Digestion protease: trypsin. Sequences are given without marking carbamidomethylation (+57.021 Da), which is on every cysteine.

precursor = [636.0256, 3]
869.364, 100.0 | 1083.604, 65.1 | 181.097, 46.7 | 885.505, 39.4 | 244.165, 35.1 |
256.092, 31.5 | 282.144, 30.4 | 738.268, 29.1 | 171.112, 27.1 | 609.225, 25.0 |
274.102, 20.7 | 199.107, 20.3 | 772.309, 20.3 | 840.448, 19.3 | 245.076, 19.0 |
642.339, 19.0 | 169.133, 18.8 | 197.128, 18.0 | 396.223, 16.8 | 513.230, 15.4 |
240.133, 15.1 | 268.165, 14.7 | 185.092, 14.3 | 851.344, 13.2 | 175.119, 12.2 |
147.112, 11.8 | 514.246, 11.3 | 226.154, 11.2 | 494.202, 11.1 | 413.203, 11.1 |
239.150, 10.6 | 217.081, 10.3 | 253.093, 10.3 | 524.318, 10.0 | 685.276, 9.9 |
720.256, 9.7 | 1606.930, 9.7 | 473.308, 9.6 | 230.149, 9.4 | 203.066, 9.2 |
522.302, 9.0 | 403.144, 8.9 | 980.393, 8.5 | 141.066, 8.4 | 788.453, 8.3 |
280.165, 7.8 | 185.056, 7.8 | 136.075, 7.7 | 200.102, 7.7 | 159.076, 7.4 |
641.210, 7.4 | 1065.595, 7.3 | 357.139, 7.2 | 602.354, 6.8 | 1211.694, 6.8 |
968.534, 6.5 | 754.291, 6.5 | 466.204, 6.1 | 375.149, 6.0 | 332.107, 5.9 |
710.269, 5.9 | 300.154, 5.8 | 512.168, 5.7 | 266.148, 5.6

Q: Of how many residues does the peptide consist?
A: Peptide length = 18 residues.

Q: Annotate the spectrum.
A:
147.112: y1
171.112: a2
181.097: b2-H2O
199.107: b2
226.154: y2-H2O
244.165: y2
268.165: internal PVA
282.144: b3-H2O
300.154: b3
396.223: internal PVAQ
413.203: internal PSVE
473.308: y4
524.318: internal PVAQK
602.354: y5
788.453: y7
885.505: y8
968.534: y9-H2O
1065.595: y10-H2O
1083.604: y10
1211.694: y11
1606.930: y15

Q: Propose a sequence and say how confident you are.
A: PTTPVAQKPTPSVETKPK 99%

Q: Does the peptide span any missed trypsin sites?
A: Count: 0.

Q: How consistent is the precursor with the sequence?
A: Calculation gives m/z 636.0263, hence an error of -1.1 ppm.

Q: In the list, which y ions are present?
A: y1, y2, y4, y5, y7, y8, y10, y11 and y15.